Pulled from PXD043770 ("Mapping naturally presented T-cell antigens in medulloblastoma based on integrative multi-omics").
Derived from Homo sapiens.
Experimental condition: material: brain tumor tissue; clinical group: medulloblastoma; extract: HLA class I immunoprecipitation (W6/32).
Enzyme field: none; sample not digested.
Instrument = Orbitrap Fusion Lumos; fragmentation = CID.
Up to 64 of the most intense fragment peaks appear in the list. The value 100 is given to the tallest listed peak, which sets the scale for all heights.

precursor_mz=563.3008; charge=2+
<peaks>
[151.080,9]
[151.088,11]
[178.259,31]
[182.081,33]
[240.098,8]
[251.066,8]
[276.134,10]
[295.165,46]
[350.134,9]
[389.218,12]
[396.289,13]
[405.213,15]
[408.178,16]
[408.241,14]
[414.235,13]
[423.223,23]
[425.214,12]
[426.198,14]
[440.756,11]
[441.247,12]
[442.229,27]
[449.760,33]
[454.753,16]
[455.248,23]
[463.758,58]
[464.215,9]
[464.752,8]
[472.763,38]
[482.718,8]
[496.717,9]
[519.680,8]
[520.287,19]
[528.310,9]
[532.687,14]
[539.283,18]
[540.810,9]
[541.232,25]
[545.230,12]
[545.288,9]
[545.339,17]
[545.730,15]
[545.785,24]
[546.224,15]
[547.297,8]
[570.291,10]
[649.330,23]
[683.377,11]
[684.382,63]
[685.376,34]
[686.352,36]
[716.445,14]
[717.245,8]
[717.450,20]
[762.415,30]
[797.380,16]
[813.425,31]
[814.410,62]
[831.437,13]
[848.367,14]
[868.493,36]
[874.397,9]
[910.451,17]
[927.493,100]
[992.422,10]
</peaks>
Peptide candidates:
1. QEGKLFQLY, probability 99%
Theoretical neutral mass: 1124.5866 Da; Precursor error: +0.4 ppm; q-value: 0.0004; Source protein: Large ribosomal subunit protein mL41 (MRPL41, Q8IXM3)
Fragment ions:
<peaks>
[151.080,9] (?)
[151.088,11] (?)
[178.259,31] (?)
[182.081,33] (y1)
[240.098,8] (b2-H2O)
[251.066,8] (?)
[276.134,10] (internal-FQ)
[295.165,46] (y2)
[350.134,9] (?)
[389.218,12] (internal-LFQ)
[396.289,13] (?)
[405.213,15] (y3-H2O)
[408.178,16] (?)
[408.241,14] (?)
[414.235,13] (?)
[423.223,23] (y3)
[425.214,12] (b4-H2O)
[426.198,14] (b4-NH3)
[440.756,11] (?)
[441.247,12] (?)
[442.229,27] (?)
[449.760,33] (?)
[454.753,16] (?)
[455.248,23] (?)
[463.758,58] (b8-H2O 2+)
[464.215,9] (?)
[464.752,8] (?)
[472.763,38] (b8 2+)
[482.718,8] (?)
[496.717,9] (?)
[519.680,8] (?)
[520.287,19] (?)
[528.310,9] (?)
[532.687,14] (?)
[539.283,18] (b5-NH3)
[540.810,9] (?)
[541.232,25] (?)
[545.230,12] (?)
[545.288,9] (?)
[545.339,17] (?)
[545.730,15] (?)
[545.785,24] (?)
[546.224,15] (?)
[547.297,8] (?)
[570.291,10] (y4)
[649.330,23] (?)
[683.377,11] (y5)
[684.382,63] (?)
[685.376,34] (?)
[686.352,36] (b6-NH3)
[716.445,14] (?)
[717.245,8] (?)
[717.450,20] (?)
[762.415,30] (?)
[797.380,16] (?)
[813.425,31] (b7-H2O)
[814.410,62] (b7-NH3)
[831.437,13] (b7)
[848.367,14] (?)
[868.493,36] (y7)
[874.397,9] (?)
[910.451,17] (?)
[927.493,100] (b8-NH3)
[992.422,10] (?)
</peaks>